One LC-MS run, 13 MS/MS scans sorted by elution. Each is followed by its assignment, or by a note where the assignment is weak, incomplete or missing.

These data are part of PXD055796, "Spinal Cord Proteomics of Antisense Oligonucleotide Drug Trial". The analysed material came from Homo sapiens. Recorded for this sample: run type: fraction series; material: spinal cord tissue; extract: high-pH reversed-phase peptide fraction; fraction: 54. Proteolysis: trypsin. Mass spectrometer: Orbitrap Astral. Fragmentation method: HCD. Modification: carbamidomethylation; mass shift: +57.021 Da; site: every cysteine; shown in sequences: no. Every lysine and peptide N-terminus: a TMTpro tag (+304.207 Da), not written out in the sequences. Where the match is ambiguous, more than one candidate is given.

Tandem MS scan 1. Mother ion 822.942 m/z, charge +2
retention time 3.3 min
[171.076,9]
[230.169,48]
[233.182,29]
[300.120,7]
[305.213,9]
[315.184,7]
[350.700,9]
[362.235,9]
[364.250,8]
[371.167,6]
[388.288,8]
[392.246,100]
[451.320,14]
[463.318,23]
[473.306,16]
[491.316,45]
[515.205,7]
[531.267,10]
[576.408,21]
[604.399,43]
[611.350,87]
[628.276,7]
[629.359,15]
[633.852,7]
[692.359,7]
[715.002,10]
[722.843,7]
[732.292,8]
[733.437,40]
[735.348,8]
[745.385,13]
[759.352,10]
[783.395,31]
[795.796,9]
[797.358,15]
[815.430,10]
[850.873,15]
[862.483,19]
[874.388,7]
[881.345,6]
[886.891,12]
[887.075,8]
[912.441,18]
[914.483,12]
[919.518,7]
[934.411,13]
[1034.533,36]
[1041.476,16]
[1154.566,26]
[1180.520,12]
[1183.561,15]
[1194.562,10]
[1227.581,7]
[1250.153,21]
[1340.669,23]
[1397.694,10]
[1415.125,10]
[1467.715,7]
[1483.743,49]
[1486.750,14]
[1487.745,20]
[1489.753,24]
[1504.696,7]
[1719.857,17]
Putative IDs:
1. SVIEEGDCK: 0.99
Modified residues: only the fixed ones | Chemical formula: C57[13C]14H119N13[15N]4O24S
Annotation: [(305.213, "whole tag"), (364.250, "a1"), (392.246, "b1"), (451.320, "y1"), (463.318, "a2"), (473.306, "b2-H2O"), (491.316, "b2"), (576.408, "a3"), (604.399, "b3"), (611.350, "y2"), (733.437, "b4"), (783.395, "y4"), (862.483, "b5"), (912.441, "y5"), (1034.533, "b7"), (1041.476, "y6"), (1154.566, "y7"), (1194.562, "b8")]

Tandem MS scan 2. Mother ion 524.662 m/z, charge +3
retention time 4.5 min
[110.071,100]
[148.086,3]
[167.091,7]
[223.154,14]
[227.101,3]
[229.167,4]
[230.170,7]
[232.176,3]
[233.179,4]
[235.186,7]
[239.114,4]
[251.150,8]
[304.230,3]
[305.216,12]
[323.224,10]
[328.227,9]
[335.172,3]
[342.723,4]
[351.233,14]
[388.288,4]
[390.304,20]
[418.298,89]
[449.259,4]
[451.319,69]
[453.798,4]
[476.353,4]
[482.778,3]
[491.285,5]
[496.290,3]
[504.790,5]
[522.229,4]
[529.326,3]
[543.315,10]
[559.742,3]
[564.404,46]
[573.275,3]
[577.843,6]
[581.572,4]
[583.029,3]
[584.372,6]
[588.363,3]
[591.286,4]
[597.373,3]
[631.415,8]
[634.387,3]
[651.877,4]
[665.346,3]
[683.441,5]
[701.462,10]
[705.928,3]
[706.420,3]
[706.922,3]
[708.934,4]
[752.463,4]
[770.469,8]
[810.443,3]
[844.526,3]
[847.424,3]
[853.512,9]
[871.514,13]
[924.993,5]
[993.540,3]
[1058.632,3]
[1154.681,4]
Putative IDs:
1. IPS[-18.0106]VSTHIK: 0.85
Modified residues: dehydration on S3 | Chemical formula: C60[13C]14H124N14[15N]4O18
Annotation: [(110.071, "Imm-H"), (223.154, "internal HI-CO"), (239.114, "internal TH"), (251.150, "internal HI"), (305.216, "whole tag"), (342.723, "y3-NH3^2"), (351.233, "y3^2"), (390.304, "a1"), (418.298, "b1"), (451.319, "y1"), (504.790, "b7^2"), (529.326, "y7^2"), (564.404, "y2"), (577.843, "y8^2"), (584.372, "b3"), (591.286, "internal PS[-18.0106]VSTH"), (683.441, "b4"), (701.462, "y3"), (752.463, "b5-H2O"), (770.469, "b5"), (853.512, "b6-H2O"), (871.514, "b6"), (1154.681, "y8")]

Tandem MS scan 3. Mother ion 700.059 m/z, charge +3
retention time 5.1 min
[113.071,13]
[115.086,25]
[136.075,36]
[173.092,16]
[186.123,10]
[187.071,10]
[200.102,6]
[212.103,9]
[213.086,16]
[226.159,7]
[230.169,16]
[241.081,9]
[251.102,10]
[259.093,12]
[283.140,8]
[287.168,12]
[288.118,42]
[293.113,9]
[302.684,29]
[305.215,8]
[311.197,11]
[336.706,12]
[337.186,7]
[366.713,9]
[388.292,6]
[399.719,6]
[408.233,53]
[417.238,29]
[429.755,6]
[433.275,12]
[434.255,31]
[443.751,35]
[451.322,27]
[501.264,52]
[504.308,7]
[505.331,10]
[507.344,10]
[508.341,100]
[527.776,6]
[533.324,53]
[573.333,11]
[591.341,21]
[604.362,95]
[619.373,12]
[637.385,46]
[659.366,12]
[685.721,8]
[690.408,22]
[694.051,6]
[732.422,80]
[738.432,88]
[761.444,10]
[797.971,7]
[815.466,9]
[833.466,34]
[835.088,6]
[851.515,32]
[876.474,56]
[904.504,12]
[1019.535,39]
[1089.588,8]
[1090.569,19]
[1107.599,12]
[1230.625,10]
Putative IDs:
1. EVAQTADARLTEGK selected as M+1: 0.90
Modified residues: only the fixed ones | Chemical formula: C77[13C]14H155N21[15N]4O30
Annotation: [(173.092, "internal TA"), (187.071, "internal AD"), (200.102, "internal AQ"), (288.118, "internal TAD"), (305.215, "whole tag"), (434.255, "b1"), (451.322, "y1"), (504.308, "y6^2"), (505.331, "a2"), (508.341, "y2"), (533.324, "b2"), (604.362, "b3"), (619.373, "y3-H2O"), (637.385, "y3"), (694.051, "prec-NH3^3"), (732.422, "b4"), (738.432, "y4"), (815.466, "b5-H2O"), (833.466, "b5"), (851.515, "y5"), (904.504, "b6"), (1019.535, "b7"), (1090.569, "b8")]

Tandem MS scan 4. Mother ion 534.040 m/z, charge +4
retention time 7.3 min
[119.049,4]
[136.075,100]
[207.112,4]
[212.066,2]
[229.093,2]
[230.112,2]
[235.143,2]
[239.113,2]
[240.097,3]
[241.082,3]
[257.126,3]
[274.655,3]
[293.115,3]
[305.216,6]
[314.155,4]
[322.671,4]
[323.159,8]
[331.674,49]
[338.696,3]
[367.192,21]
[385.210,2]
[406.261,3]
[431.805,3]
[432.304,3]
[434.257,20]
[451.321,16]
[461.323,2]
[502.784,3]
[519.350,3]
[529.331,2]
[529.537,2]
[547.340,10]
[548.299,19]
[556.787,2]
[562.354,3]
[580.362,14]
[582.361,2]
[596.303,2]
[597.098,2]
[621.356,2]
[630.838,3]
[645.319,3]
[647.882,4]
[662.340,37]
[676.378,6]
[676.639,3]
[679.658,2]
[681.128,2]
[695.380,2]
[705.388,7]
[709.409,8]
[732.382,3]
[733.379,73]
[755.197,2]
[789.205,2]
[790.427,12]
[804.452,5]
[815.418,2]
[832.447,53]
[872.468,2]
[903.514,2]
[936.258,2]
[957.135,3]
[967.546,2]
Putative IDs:
1. EIENLTQQYEEK selected as M+1: 0.99
Modified residues: only the fixed ones | Chemical formula: C81[13C]14H152N18[15N]4O32
Annotation: [(136.075, "Imm-Y"), (305.216, "whole tag"), (406.261, "a1"), (434.257, "b1"), (451.321, "y1"), (519.350, "a2"), (529.331, "b2-H2O"), (529.537, "prec-NH3^4"), (547.340, "b2"), (562.354, "y2-H2O"), (580.362, "y2"), (676.378, "b3"), (709.409, "y3"), (790.427, "b4"), (872.468, "y4"), (903.514, "b5")]

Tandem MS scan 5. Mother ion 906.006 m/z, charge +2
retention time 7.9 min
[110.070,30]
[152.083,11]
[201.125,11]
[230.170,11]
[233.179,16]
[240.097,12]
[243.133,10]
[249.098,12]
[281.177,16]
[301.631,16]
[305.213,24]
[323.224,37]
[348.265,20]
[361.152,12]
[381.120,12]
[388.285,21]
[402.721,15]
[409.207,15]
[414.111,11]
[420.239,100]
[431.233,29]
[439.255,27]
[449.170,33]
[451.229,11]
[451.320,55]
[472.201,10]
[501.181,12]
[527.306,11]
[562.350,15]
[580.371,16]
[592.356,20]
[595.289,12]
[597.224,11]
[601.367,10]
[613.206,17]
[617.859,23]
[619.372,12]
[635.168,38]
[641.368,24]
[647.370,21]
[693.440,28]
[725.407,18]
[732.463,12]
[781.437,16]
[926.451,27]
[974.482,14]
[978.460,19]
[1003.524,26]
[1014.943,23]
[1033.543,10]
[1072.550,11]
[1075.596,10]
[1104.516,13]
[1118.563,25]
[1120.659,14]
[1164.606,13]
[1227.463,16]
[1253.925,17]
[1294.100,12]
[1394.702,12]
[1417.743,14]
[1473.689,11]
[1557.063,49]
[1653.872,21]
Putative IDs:
1. N[+0.9840]NLLNEDLEK: 0.98
Modified residues: deamidation on N1 | Chemical formula: C66[13C]14H133N15[15N]4O27
Annotation: [(305.213, "whole tag"), (420.239, "b1"), (451.320, "y1"), (472.201, "internal LNED"), (562.350, "y2-H2O"), (580.371, "y2"), (619.372, "a3"), (647.370, "b3"), (693.440, "y3"), (1003.524, "b6"), (1033.543, "y6-H2O"), (1118.563, "b7")]

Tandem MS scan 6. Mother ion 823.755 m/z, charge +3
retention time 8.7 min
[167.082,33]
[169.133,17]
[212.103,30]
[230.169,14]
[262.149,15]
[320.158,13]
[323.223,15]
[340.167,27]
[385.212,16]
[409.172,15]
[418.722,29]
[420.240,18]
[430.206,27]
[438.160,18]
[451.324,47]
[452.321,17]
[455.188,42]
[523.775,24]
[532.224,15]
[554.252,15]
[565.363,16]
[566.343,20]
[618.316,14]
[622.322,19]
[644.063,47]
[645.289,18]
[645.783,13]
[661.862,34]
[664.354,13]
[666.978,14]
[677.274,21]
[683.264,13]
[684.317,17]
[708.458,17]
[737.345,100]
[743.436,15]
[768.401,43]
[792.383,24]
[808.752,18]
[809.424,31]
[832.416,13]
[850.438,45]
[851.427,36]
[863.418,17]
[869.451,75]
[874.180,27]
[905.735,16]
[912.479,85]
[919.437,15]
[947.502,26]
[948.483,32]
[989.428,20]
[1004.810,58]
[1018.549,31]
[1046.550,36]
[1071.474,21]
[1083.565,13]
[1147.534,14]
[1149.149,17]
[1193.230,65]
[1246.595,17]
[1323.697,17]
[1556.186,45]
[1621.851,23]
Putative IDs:
1. DMADLPVPNQDVTSDDK selected as M+1: 0.99
Modified residues: only the fixed ones | Chemical formula: C92[13C]14H172N22[15N]4O38S
Annotation: [(420.240, "b1"), (451.324, "y1"), (455.188, "internal PNQD"), (554.252, "internal PNQDV"), (566.343, "y2"), (622.322, "b3"), (664.354, "y3-NH3"), (737.345, "b4"), (768.401, "y4"), (832.416, "b5-H2O"), (850.438, "b5"), (851.427, "y5-H2O"), (869.451, "y5"), (1018.549, "a7"), (1046.550, "b7"), (1083.565, "y7")]

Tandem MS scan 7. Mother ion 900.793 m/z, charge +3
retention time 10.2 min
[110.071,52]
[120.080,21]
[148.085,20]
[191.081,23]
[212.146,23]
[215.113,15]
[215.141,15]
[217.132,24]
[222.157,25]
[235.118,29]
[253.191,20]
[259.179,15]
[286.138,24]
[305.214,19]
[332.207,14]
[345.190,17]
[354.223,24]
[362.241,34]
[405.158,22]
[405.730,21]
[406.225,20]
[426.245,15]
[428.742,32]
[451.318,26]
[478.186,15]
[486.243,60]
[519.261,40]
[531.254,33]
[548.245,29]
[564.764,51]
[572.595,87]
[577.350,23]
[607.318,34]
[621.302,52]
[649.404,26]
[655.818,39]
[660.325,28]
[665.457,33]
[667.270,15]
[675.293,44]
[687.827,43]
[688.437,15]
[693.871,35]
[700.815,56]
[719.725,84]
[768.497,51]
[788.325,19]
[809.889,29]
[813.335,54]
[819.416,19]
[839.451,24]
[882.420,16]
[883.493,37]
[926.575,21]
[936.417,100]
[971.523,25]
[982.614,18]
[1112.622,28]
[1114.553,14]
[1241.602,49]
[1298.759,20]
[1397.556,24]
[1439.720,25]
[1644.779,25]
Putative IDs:
1. GWGPHCEICPFQGTVAFK selected as M+1: 0.50
Annotation: [(110.071, "Imm-H"), (120.080, "Imm-F"), (305.214, "whole tag"), (362.241, "b1"), (405.158, "internal CPF"), (451.318, "y1"), (531.254, "internal PFQGT"), (564.764, "b7^2"), (577.350, "a3"), (621.302, "b8^2"), (768.497, "y4"), (839.451, "b5"), (926.575, "y6"), (1241.602, "b8"), (1298.759, "y9")]

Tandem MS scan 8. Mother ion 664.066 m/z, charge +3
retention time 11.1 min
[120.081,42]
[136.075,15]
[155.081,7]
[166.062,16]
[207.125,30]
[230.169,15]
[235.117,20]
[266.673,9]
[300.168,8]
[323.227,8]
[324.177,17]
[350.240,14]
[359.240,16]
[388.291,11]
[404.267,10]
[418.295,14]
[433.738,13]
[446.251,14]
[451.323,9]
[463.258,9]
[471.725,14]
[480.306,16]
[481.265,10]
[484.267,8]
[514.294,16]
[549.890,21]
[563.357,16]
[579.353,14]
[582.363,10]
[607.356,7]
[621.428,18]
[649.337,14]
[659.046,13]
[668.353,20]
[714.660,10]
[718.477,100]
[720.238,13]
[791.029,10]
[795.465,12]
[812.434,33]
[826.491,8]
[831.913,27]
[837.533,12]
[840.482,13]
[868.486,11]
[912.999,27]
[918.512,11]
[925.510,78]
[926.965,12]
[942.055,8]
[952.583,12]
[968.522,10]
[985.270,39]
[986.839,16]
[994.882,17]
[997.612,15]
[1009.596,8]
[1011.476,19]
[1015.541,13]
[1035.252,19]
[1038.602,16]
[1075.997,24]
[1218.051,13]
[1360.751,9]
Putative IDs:
1. ISCFLLPHPGLK: 0.99
Modified residues: only the fixed ones | Chemical formula: C81[13C]14H154N18[15N]4O21S
Annotation: [(120.081, "Imm-F"), (418.295, "b1"), (451.323, "y1"), (621.428, "y3"), (718.477, "y4"), (812.434, "b4"), (925.510, "b5"), (952.583, "y6"), (1038.602, "b6")]

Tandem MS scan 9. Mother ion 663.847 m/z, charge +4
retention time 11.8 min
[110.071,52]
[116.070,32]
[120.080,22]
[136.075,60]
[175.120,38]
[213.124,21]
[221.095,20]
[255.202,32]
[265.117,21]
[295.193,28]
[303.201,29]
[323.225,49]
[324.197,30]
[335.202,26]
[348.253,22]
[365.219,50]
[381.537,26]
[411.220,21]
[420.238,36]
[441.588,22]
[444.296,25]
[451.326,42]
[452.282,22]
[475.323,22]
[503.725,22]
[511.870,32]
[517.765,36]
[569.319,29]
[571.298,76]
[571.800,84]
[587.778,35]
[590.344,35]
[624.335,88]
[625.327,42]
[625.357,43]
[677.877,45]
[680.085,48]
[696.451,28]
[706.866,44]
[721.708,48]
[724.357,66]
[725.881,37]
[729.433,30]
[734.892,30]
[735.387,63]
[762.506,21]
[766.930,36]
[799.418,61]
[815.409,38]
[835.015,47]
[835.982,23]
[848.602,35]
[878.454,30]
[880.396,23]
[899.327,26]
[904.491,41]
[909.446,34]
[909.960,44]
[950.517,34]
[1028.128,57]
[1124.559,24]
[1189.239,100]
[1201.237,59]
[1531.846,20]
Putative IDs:
1. FGDPLGYEDVIPEADREGVIR selected as M+1: 0.90
Modified residues: only the fixed ones | Chemical formula: C112[13C]7H184N28[15N]2O38
Annotation: [(120.080, "Imm-F"), (136.075, "Imm-Y"), (175.120, "y1"), (365.219, "y6^2"), (444.296, "y4"), (452.282, "b1"), (571.298, "y10^2"), (571.800, "y10^2 iso1"), (624.335, "b3"), (725.881, "y13-H2O^2"), (729.433, "y6"), (734.892, "y13^2"), (735.387, "y13^2 iso1"), (799.418, "y14^2"), (909.446, "y16^2"), (1124.559, "y10-NH3")]

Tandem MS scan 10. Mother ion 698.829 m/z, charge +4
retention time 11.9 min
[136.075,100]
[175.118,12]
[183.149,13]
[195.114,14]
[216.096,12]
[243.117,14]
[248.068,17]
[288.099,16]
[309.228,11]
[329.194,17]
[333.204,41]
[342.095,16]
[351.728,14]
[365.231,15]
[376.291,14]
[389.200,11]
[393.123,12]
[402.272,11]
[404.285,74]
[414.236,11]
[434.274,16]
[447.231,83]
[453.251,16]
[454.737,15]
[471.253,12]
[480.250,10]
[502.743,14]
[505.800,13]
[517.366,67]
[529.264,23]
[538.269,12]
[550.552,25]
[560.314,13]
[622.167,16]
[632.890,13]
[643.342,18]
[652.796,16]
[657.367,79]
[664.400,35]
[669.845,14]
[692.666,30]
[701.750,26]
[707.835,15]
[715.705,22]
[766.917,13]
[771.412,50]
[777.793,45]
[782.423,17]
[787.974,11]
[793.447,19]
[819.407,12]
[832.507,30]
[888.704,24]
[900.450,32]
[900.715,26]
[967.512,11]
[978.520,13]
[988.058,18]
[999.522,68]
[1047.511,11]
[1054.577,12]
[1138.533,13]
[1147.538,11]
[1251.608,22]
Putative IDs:
1. VLM[+15.9949]EDDDLYSCMVENPISQGR selected as M+1: 0.99
Modified residues: oxidation on M3 | Chemical formula: C110[13C]7H188N28[15N]2O42S3
Annotation: [(136.075, "Imm-Y"), (175.118, "y1"), (216.096, "internal SQ"), (248.068, "internal SC"), (329.194, "y6^2"), (376.291, "a1"), (404.285, "b1"), (447.231, "y4"), (517.366, "b2"), (560.314, "y5"), (657.367, "y6"), (664.400, "b3"), (771.412, "y7"), (793.447, "b4"), (900.450, "y8"), (999.522, "y9"), (1138.533, "b7"), (1251.608, "b8")]

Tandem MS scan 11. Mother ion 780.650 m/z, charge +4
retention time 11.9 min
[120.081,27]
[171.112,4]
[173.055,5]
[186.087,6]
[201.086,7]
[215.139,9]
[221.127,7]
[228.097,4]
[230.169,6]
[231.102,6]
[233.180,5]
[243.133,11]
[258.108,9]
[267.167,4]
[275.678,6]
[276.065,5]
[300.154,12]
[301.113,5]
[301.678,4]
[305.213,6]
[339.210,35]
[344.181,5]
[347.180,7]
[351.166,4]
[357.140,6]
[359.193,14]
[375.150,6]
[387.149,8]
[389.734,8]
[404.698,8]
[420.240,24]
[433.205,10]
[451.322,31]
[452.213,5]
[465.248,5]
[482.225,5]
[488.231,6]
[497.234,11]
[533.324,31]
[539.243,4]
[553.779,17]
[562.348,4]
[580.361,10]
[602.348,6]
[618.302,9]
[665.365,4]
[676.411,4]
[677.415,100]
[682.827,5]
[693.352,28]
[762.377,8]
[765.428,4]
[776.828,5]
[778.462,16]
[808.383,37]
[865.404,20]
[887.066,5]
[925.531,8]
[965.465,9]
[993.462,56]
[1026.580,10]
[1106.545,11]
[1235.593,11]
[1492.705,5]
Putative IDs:
1. DLCDGQLEGAEIGSTEITFTPEK selected as M+1: 0.99
Modified residues: only the fixed ones | Chemical formula: C122[13C]14H218N28[15N]4O48S
Annotation: [(120.081, "Imm-F"), (171.112, "internal IG"), (173.055, "internal DG"), (186.087, "internal GQ"), (201.086, "internal AE"), (215.139, "internal IT"), (243.133, "internal LE"), (258.108, "internal EGA"), (276.065, "internal CD"), (300.154, "internal LEG"), (301.113, "internal DGQ"), (305.213, "whole tag"), (339.210, "y3^2"), (344.181, "internal TEI"), (359.193, "internal IGST"), (375.150, "internal GSTE"), (387.149, "internal EGAE"), (389.734, "y4^2"), (420.240, "b1"), (451.322, "y1"), (533.324, "b2"), (562.348, "y2-H2O"), (580.361, "y2"), (665.365, "a3"), (677.415, "y3"), (693.352, "b3"), (778.462, "y4"), (808.383, "b4"), (865.404, "b5"), (925.531, "y5"), (965.465, "a6"), (993.462, "b6"), (1026.580, "y6"), (1106.545, "b7"), (1235.593, "b8")]

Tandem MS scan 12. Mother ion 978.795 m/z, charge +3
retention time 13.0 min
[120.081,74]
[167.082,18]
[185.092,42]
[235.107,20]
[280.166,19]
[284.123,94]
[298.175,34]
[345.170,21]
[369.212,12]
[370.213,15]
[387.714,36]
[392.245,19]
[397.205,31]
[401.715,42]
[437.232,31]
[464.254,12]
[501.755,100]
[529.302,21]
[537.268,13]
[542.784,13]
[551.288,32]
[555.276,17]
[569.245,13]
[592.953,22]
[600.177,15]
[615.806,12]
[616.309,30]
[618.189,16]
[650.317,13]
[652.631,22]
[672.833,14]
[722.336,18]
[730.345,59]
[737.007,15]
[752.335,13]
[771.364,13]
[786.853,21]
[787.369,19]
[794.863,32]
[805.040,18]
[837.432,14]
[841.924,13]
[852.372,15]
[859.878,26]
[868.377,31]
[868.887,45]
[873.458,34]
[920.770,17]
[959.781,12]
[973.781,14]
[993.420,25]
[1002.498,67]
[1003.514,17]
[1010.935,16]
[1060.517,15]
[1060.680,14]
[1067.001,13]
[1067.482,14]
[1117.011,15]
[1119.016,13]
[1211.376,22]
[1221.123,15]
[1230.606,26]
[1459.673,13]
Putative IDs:
1. SHCIAEVENDEMPADLPSLAADFV: 0.80
Annotation: [(120.081, "Imm-F"), (280.166, "internal LPS-H2O"), (284.123, "internal PAD"), (298.175, "internal LPS"), (345.170, "b3^2"), (369.212, "internal PSLA"), (392.245, "b1"), (397.205, "internal PADL"), (401.715, "b4^2"), (437.232, "b5^2"), (501.755, "b6^2"), (529.302, "b2"), (551.288, "b7^2"), (555.276, "internal PSLAAD"), (615.806, "b8^2"), (672.833, "b9^2"), (730.345, "b10^2"), (794.863, "b11^2"), (873.458, "b5"), (993.420, "b15-NH3^2"), (1002.498, "b6"), (1230.606, "b8"), (1459.673, "b10")]

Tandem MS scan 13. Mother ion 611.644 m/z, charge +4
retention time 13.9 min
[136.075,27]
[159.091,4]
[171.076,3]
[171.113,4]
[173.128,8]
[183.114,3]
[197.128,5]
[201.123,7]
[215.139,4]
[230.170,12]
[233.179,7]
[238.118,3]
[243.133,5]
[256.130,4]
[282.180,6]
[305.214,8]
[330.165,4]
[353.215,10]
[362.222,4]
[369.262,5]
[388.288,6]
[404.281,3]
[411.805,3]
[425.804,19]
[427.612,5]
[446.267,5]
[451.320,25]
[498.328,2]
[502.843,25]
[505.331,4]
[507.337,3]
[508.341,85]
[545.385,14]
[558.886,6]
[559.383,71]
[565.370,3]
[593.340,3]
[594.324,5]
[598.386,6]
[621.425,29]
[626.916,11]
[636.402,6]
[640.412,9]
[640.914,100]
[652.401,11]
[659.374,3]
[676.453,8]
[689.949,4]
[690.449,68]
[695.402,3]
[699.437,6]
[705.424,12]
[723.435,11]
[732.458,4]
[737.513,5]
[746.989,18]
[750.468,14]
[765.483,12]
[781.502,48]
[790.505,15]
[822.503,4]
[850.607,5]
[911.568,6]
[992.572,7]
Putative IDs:
1. KIPGIYVLSLEIGK selected as M+1: 0.99
Modified residues: only the fixed ones | Chemical formula: C97[13C]21H199N19[15N]6O28
Annotation: [(136.075, "Imm-Y"), (171.113, "internal GI"), (173.128, "internal LS-CO"), (183.114, "internal LS-H2O"), (201.123, "internal LS"), (215.139, "internal LE-CO"), (243.133, "internal LE"), (305.214, "whole tag"), (330.165, "internal SLE"), (369.262, "b1^2"), (425.804, "b2^2"), (451.320, "y1"), (502.843, "b4^2"), (508.341, "y2"), (559.383, "b5^2"), (621.425, "y3"), (640.914, "b6^2"), (690.449, "b7^2"), (732.458, "y4-H2O"), (737.513, "b1"), (746.989, "b8^2"), (750.468, "y4"), (781.502, "b9-H2O^2"), (790.505, "b9^2"), (850.607, "b2"), (911.568, "b11^2")]